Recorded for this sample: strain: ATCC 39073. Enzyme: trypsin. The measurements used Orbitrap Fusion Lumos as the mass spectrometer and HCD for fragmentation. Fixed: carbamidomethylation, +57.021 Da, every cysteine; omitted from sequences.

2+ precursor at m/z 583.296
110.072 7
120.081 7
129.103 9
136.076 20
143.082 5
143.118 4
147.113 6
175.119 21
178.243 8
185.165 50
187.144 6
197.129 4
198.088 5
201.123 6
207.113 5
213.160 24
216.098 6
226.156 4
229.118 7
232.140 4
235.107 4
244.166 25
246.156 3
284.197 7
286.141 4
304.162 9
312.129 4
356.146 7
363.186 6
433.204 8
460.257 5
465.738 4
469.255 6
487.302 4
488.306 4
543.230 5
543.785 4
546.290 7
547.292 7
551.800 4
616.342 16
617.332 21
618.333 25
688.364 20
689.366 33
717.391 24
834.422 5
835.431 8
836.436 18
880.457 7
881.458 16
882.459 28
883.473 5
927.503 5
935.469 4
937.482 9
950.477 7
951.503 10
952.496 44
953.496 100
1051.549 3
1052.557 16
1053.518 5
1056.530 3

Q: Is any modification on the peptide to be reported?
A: Nope.

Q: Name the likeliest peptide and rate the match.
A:
1) LDGYTGVVEGR | near certain

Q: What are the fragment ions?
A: 175.12: y_1, 232.14: y_2, 460.26: y_4, 616.34: y_6, 717.39: y_7, 880.46: y_8, 937.48: y_9, 229.12: b_2, 286.14: b_3, 201.12: a_2, 136.08: immonium Y

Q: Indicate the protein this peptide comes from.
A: ATP-dependent 6-phosphofructokinase (pfkA, Q2RHQ0), residues 39 to 49 (shared; other genes: 2).